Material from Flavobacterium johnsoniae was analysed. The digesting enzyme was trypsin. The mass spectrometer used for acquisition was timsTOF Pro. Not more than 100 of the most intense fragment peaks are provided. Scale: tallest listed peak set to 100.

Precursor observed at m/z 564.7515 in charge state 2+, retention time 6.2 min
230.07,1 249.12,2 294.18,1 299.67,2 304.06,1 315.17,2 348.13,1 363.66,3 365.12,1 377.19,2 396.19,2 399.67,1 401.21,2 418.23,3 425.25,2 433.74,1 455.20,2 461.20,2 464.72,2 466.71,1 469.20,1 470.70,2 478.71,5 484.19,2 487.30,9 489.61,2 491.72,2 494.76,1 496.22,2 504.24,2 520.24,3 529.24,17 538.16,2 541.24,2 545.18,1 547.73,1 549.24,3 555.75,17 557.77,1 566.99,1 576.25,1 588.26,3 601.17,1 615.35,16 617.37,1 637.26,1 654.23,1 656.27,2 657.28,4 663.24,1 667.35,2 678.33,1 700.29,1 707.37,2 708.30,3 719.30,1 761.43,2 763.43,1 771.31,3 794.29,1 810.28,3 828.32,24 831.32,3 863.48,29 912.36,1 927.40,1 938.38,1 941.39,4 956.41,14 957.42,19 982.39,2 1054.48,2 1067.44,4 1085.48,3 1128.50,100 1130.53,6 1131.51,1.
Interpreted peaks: 294.18 [y(2)]; 478.71 [y(8)(2+)]; 529.24 [y(9)(2+)]; 541.24 [y(4)]; 555.75 [p-H2O(2+)]; 588.26 [b(6)]; 656.27 [y(5)]; 771.31 [y(6)]; 828.32 [y(7)]; 956.41 [y(8)]; 982.39 [b(9)]; 1128.50 [p]
What it could be:
#1 ATKGDDC[+57.0215]SFK: secure
Precursor mass error: -2.9 ppm
Matched intensity: 50%
Cleavages seen: 8 of 9
Observed mass: 1127.488 Da
Stretches of unproven order: C7-S8